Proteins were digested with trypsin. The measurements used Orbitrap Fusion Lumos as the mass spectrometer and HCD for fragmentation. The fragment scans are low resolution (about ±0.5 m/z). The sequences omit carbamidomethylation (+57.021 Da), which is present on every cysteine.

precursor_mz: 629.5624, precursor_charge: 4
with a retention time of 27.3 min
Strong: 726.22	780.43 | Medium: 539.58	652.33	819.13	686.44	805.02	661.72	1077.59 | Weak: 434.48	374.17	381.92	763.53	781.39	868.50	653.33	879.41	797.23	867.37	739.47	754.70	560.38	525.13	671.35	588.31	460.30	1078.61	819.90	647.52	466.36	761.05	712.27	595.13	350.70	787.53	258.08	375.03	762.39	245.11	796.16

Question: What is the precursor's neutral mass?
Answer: Multiplying (m/z − 1.00728) by 4 gives a neutral mass of 2514.220 Da.

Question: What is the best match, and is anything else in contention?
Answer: SRFNPHQPIPFEWVQGEQYR
Chance of being right: 99%
Runners-up: -

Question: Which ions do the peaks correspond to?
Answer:
mz,ion
466.36,y3
652.33,y5
780.43,y6
879.41,y7
739.47,b6
867.37,b7
434.48,b7++
1077.59,b9
539.58,b9++
588.31,b10++
661.72,b11++
726.22,b12++
819.13,b13++
868.50,b14++
762.39,y6-H2O
374.17,b3-NH3
375.03,b3-NH3 M+1
653.33,y5 M+1
781.39,y6 M+1
1078.61,b9 M+1

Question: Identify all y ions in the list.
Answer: y3, y5, y6 and y7.

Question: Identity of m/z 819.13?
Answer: At m/z 819.13: b13++, corresponding to the first 13 residues (SRFNPHQPIPFEW), charge 2+.

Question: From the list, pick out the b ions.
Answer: b6, b7, b9, b10, b11, b12, b13 and b14.

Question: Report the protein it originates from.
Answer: DUF1080 domain-containing protein (pqn-52, G4SL51), residues 143 to 162.